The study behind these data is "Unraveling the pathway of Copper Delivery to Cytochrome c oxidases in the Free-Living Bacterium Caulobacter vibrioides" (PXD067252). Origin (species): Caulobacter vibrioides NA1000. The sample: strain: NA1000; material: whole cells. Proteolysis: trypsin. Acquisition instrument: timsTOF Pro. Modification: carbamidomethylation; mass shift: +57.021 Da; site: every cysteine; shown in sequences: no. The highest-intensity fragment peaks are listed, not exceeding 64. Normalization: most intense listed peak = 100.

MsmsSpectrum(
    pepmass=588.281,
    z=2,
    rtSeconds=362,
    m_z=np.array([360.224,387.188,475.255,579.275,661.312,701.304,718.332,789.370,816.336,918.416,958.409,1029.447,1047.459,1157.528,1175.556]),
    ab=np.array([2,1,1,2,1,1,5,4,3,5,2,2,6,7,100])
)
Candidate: KEEAGADDAAAK
Confidence: 99%
Also possible: nothing close
From protein: Lipoprotein (CCNA_03938, A0A0H3IXN5)
Protein positions: 27-38
Organism: Caulobacter vibrioides
Precursor neutral mass: 1174.547 Da
Order taken from the database: A6-D7
Annotated peaks:
1175.556	precursor
1047.459	y11
918.416	y10
718.332	y8
789.370	y9
816.336	b8
958.409	b10
1029.447	b11
360.224	y4
579.275	precursor-H2O^2
387.188	b3
701.304	b7
475.255	y5
661.312	y7